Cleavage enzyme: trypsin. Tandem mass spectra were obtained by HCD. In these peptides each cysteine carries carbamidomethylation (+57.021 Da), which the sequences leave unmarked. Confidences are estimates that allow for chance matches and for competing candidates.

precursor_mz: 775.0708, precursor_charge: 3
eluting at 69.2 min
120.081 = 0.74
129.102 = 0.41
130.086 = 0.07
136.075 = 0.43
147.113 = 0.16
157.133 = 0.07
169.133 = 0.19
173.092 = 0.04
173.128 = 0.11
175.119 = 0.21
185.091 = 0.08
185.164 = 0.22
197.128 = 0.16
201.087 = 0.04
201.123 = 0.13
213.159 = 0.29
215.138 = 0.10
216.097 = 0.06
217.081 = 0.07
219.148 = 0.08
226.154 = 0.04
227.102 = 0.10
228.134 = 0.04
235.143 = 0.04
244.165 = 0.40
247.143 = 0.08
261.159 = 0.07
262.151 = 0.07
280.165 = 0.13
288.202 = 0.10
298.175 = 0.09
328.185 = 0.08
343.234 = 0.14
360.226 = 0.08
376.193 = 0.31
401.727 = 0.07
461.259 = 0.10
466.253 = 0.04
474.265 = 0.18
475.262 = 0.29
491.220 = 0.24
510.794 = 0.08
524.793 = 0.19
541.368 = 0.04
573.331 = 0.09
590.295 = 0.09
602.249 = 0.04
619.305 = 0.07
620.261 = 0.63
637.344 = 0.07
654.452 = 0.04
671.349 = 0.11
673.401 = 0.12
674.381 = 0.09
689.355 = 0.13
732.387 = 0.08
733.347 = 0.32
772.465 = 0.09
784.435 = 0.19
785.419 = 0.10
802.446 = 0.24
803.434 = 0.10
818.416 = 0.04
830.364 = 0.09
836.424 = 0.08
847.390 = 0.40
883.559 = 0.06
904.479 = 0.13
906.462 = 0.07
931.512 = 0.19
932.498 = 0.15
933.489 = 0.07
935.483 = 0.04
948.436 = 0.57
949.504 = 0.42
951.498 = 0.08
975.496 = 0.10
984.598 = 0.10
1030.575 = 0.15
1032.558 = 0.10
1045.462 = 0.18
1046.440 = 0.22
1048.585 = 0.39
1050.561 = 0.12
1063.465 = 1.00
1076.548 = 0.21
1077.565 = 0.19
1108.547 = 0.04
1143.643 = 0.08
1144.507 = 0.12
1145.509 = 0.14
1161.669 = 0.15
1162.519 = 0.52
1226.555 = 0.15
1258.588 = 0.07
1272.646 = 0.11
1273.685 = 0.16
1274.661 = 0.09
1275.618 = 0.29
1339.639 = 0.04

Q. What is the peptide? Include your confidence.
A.
- EFKGQVLFVLVDTNIEDNSR - 99%

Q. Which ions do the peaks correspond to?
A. 1063.465 [y9], 120.081 [imm(F)], 620.261 [y5], 948.436 [y8], 949.504 [b8], 847.390 [y7], 1048.585 [b9], 733.347 [y6], 376.193 [y3], 475.262 [b8^2], 1275.618 [y11], 213.159 [internal-VL], 802.446 [b7], 491.220 [y4], 185.164 [internal-VL-CO], 1046.440 [y9-NH3], 175.119 [y1], 524.793 [b9^2], 931.512 [b8-H2O], 784.435 [b7-H2O], 1045.462 [y9-H2O], 1161.669 [b10], 1030.575 [b9-H2O], 1145.509 [y10-NH3], 689.355 [b6], 671.349 [b6-H2O], 785.419 [b7-NH3], 590.295 [b5], 830.364 [y7-NH3], 247.143 [internal-FV], 328.185 [internal-LVD], 1143.643 [b10-H2O], 360.226 [internal-VLF], 219.148 [internal-FV-CO], 1258.588 [y11-NH3], 217.081 [internal-DT], 261.159 [internal-LF], 262.151 [y2], 401.727 [b7^2], 216.097 [internal-TN], 602.249 [y5-H2O], 466.253 [b8-H2O^2], 228.134 [internal-QV]

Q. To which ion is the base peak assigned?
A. m/z 1063.465: y9, the last 9 residues (DTNIEDNSR), charge 1+.